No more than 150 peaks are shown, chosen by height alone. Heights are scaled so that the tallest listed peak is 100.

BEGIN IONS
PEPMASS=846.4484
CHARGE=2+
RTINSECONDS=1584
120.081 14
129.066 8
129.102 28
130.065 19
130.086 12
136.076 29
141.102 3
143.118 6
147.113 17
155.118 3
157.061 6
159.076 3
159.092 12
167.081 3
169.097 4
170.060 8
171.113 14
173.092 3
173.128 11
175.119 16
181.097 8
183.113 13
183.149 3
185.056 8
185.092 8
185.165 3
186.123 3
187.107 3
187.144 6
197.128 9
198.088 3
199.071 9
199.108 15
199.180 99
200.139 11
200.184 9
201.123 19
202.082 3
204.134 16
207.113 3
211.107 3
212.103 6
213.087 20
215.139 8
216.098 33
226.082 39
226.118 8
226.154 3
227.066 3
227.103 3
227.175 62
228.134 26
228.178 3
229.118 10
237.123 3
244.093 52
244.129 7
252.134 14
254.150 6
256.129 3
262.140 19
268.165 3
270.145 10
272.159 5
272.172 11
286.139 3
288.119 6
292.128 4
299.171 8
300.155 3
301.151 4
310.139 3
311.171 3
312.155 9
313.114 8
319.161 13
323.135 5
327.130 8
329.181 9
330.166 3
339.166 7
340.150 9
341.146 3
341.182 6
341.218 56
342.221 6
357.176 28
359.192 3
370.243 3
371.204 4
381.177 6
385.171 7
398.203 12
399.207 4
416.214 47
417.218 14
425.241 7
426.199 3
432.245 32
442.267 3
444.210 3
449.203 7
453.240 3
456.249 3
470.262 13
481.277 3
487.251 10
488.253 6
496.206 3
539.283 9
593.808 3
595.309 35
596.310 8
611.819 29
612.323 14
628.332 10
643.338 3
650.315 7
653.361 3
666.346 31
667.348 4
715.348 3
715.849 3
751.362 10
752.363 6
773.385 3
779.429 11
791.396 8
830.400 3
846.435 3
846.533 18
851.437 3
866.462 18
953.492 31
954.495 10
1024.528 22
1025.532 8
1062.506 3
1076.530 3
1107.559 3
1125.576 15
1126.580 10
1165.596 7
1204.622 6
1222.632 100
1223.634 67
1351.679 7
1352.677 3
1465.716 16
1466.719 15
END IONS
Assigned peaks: 129.102 y1-H2O, 130.086 y1-NH3, 136.076 imm Y, 143.118 internal GL-CO, 147.113 y1, 159.076 internal AS, 171.113 internal GL, 173.092 internal TA, 173.128 internal SL-CO, 181.097 internal PT-H2O, 183.113 internal SL-H2O, 199.108 internal PT, 199.180 a2, 200.139 internal IN-CO, 200.184 a2 13C, 201.123 internal SL, 216.098 internal NE-CO, 226.082 internal NE-H2O, 227.103 internal EP, 227.175 b2, 228.134 internal IN, 228.178 b2 13C, 229.118 internal LD, 244.093 internal NE, 244.129 y2-H2O, 252.134 internal PTA-H2O, 254.150 internal SLA-H2O, 262.140 y2, 270.145 internal PTA, 272.159 internal SLA, 286.139 internal GLD, 292.128 internal AYG, 323.135 internal NEP-H2O, 339.166 internal INE-H2O, 341.146 internal NEP, 341.218 b3, 342.221 b3 13C, 357.176 internal INE, 359.192 internal ASSL, 432.245 y4, 442.267 a4, 444.210 internal PTASS, 449.203 internal YGLD, 470.262 b4, 595.309 y5, 596.310 y5 13C, 611.819 y12²⁺, 612.323 y12²⁺ 13C, 666.346 y6, 667.348 y6 13C, 779.429 y7, 866.462 y8, 953.492 y9, 954.495 y9 13C, 1024.528 y10, 1025.532 y10 13C, 1107.559 y11-H2O, 1125.576 y11, 1126.580 y11 13C, 1204.622 y12-H2O, 1222.632 y12, 1223.634 y12 13C, 1351.679 y13, 1352.677 y13 13C, 1465.716 y14, 1466.719 y14 13C
Peptide: IINEPTASSLAYGLDK [98%]
Modifications: none | Calculated mass: 1690.8778 Da | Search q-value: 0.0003 | From protein: Chaperone protein DnaK (dnaK, A0A8E4BR74) | Position in protein: 144-159 | Neutral mass: 1690.882 Da

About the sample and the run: The peptides result from digestion with trypsin. These are HCD spectra acquired on Q Exactive.